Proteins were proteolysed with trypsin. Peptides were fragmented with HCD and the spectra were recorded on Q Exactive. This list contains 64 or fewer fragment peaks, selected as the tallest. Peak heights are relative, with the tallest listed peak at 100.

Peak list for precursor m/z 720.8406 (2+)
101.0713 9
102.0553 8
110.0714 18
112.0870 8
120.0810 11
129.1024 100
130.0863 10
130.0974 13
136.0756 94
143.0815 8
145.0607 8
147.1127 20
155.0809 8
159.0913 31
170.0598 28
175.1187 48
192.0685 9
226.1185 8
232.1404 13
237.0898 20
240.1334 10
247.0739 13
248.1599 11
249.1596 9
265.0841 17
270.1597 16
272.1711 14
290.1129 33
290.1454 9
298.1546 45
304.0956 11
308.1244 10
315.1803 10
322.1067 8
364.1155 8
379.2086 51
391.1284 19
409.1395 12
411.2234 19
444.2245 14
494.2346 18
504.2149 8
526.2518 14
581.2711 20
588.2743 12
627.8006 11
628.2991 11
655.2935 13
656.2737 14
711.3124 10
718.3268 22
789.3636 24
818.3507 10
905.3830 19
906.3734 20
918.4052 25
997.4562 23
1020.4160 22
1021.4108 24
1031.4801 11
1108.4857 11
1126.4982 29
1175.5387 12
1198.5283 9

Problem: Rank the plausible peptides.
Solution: WKEGGGSNVDYTK, very strong

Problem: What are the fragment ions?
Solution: Imm-E = 102.0553, y1-H2O = 129.1024, y1-NH3 = 130.0863, Imm-Y = 136.0756, y1 = 147.1127, Imm-W = 159.0913, y2 = 248.1599, b2-NH3 = 298.1546, b2 = 315.1803, y3 = 411.2234, b3 = 444.2245, y4 = 526.2518, y12++ = 627.8006, y12++ 13C = 628.2991, y10 = 997.4562, y11-H2O = 1108.4857, y11 = 1126.4982